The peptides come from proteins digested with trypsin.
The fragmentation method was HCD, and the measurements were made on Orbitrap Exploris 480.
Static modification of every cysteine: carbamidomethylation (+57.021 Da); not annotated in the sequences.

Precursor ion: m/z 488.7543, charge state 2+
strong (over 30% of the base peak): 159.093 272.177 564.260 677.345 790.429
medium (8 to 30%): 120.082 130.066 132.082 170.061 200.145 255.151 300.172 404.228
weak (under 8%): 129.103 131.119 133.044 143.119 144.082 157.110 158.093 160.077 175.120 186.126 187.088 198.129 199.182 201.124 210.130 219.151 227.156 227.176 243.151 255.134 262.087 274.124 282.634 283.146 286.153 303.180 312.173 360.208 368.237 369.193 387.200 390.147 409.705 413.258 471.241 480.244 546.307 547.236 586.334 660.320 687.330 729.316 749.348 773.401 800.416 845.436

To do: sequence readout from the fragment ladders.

The precursor is at m/z 488.7543, its charge is 2+, and its neutral mass is 975.494 Da.

The y ladder begins at 19.018 (water plus a proton) and is read from the C-terminus:
y1 175.120: +156.102 = R
y ion 303.180: +128.060 = a gap, perhaps Q, or A + G
y ion 404.228: +101.048 = T
y ion 564.260: +160.032 = C(+57.02)
y ion 677.345: +113.085 = L/I
y ion 790.429: +113.084 = L/I
From the last y ion up to MH+: 186.07 = W

b ladder, read from the N-terminal end, beginning with a proton (1.007):
b2 300.172: +299.165 = a gap, perhaps L/I + W
b3 413.258: +113.086 = L/I

Reading, N- to C-terminus: WLLCT{128.060}R (unresolved stretches are given as masses). L stands for leucine or isoleucine, which have the same mass.

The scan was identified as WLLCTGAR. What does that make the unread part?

128.060: GA, 128.059 by calculation
Total: 975.496 Da calculated, 975.494 Da from the precursor.

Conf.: 0.99
Ions assigned: C(cam) immonium = 133.044, y1-H2O = 157.110, y1-NH3 = 158.093, W immonium = 159.093, y1 = 175.120, int(LL-CO) = 199.182, int(LL) = 227.176, int(CT) = 262.087, a2 = 272.177, int(LC) = 274.124, y5^2+ = 282.634, y3-NH3 = 286.153, b2 = 300.172, y3 = 303.180, y4-NH3 = 387.200, int(CTGA) = 390.147, y4 = 404.228, b3 = 413.258, parent-NH3^2+ = 480.244, y5-NH3 = 547.236, y5 = 564.260, y6-NH3 = 660.320, y6 = 677.345, y7-NH3 = 773.401, y7 = 790.429